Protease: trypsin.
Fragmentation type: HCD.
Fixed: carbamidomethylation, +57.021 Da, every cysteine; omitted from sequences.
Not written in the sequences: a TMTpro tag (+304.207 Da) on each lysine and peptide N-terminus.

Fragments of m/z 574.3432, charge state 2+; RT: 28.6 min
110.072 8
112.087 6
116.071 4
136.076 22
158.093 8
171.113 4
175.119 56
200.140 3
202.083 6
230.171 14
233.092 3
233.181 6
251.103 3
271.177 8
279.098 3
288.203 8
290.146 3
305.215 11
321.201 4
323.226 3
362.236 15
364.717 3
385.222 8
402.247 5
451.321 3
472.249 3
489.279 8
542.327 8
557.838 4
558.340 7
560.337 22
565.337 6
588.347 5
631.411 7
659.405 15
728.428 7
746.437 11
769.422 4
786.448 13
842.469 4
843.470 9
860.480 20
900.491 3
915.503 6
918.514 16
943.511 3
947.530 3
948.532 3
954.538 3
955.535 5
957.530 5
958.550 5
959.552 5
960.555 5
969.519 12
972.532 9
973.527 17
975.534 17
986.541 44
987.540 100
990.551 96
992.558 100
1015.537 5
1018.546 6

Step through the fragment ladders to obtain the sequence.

Taking the precursor at m/z 574.3432 with its charge of 2+, we get a neutral mass of 1146.672 Da.

Start at 19.018 (water plus a proton) and follow the y series from the C-terminus:
y1 175.119: +156.101 = R
y2 288.203: +113.084 = L/I
y3 402.247: +114.044 = N
y4 489.279: +87.032 = S
y5 588.347: +99.068 = V
y7 786.448: +198.101 = possibly P + T (order not shown)
From the last y ion up to MH+: 361.23 = G with the terminal +304.21

b series, read from the N-terminus, starting from a proton (1.007):
b1 362.236: +361.229 = G with the terminal +304.21
b3 560.337: +198.101 = possibly P + T (order not shown)
b4 659.405: +99.068 = V
b5 746.437: +87.032 = S
b6 860.480: +114.043 = N
From the last b ion up to MH+ less water: 269.19 = possibly L/I + R (order not shown)

Combined: G<198.101>VSNLR. These steps give only the mass of each gap. Mass does not tell L from I, so L stands for either.

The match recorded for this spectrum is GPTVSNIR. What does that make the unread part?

The gap of 198.101 is PT, calculated 198.100.
Its calculated mass is 1146.668 Da, and the precursor gives 1146.672.

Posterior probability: 99%
Peak identities: immonium R-NH3 112.087, y_1-NH3 158.093, y_1 175.119, y_2-NH3 271.177, y_2 288.203, tag ion 305.215, b_1 362.236, y_3-NH3 385.222, y_3 402.247, y_4-NH3 472.249, y_4 489.279, b_3-H2O 542.327, b_3 560.337, parent-H2O++ 565.337, y_5 588.347, a_4 631.411, b_4 659.405, b_5-H2O 728.428, b_5 746.437, y_7-NH3 769.422, y_7 786.448, b_6-H2O 842.469, b_6 860.480